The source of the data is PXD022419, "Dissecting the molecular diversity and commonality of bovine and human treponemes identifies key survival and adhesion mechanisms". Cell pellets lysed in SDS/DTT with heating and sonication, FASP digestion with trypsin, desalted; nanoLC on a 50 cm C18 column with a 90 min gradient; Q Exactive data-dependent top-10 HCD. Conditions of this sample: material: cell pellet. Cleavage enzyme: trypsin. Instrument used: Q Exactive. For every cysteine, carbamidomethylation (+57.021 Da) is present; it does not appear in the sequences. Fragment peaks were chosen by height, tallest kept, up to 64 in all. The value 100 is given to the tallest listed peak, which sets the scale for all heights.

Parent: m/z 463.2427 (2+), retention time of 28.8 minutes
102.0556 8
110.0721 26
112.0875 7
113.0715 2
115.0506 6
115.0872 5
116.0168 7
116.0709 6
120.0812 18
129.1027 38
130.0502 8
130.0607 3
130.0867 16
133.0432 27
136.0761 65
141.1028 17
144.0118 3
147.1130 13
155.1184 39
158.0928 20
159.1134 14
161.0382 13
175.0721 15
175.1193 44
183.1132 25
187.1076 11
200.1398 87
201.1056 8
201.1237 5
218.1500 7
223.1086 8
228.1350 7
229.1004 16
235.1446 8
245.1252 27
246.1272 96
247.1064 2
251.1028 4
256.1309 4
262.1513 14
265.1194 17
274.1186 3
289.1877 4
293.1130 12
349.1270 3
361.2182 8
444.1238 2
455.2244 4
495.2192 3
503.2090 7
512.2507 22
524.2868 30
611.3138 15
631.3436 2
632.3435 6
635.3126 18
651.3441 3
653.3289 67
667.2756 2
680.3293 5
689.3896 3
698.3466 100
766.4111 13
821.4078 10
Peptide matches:
  NISVSYSR (0.99)
Modified residues: none
Formula: C39H64N12O14
Error: +4.7 ppm
Explained intensity: 38%
Cleavages seen: 5 of 7
Source protein: DEAD box helicase DbpA/CsdA RNA-binding domain-containing protein (HMPREF9195_01777, A0AA87NLF7)
Location: 171-178
Observed mass: 924.471 Da
Peak labels:
102.0556 8 ?
110.0721 26 ?
112.0875 7 immonium R-NH3
113.0715 2 ?
115.0506 6 ?
115.0872 5 ?
116.0168 7 ?
116.0709 6 ?
120.0812 18 ?
129.1027 38 ?
130.0502 8 ?
130.0607 3 ?
130.0867 16 ?
133.0432 27 ?
136.0761 65 immonium Y
141.1028 17 ?
144.0118 3 ?
147.1130 13 ?
155.1184 39 ?
158.0928 20 y1-NH3
159.1134 14 ?
161.0382 13 ?
175.0721 15 ?
175.1193 44 y1
183.1132 25 ?
187.1076 11 ?
200.1398 87 a2
201.1056 8 ?
201.1237 5 ?
218.1500 7 ?
223.1086 8 ?
228.1350 7 b2
229.1004 16 ?
235.1446 8 ?
245.1252 27 y2-NH3
246.1272 96 ?
247.1064 2 ?
251.1028 4 ?
256.1309 4 ?
262.1513 14 y2
265.1194 17 ?
274.1186 3 ?
289.1877 4 ?
293.1130 12 ?
349.1270 3 ?
361.2182 8 ?
444.1238 2 ?
455.2244 4 ?
495.2192 3 y4-NH3
503.2090 7 ?
512.2507 22 y4
524.2868 30 ?
611.3138 15 y5
631.3436 2 ?
632.3435 6 ?
635.3126 18 ?
651.3441 3 ?
653.3289 67 ?
667.2756 2 ?
680.3293 5 y6-H2O
689.3896 3 ?
698.3466 100 y6
766.4111 13 ?
821.4078 10 ?
Probable co-eluting peptide: CLEYVSR [z=2] - 361.2182 [y3], 524.2868 [y4], 653.3289 [y5], 766.4111 [y6]